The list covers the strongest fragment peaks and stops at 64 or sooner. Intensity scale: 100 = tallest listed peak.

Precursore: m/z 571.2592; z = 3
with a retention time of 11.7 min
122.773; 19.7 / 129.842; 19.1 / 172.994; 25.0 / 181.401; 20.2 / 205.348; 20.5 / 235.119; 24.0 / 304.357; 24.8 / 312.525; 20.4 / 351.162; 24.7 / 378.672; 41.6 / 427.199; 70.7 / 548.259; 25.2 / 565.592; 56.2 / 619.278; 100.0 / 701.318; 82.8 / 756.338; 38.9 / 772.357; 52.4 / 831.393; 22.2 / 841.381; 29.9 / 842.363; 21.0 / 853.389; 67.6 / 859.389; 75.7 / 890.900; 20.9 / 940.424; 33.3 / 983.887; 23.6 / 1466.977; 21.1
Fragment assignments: y5 = 619.278, y6 +H = 756.338, y6^2+ = 378.672, y7 +P = 853.389, y7^2+ = 427.199, y8 +S = 940.424, b6 = 701.318, b6^2+ = 351.162, b7 +A = 772.357, b8 +S = 859.389, b8-18 = 841.381, b8-17 = 842.363, a8 = 831.393, precursor-17^3+ = 565.592, int(PH) = 235.119
Matches:
1. RVDSNEASPHNSNER (confidence 0.90)
PTMs: none | Bonds covered: 5 of 14 | Organism: Marchantia polymorpha | Neutral mass: 1710.756 Da

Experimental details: Taxon: Marchantia polymorpha. The digest was prepared with trypsin. Instrument: Orbitrap Exploris 480 (fragmentation by HCD).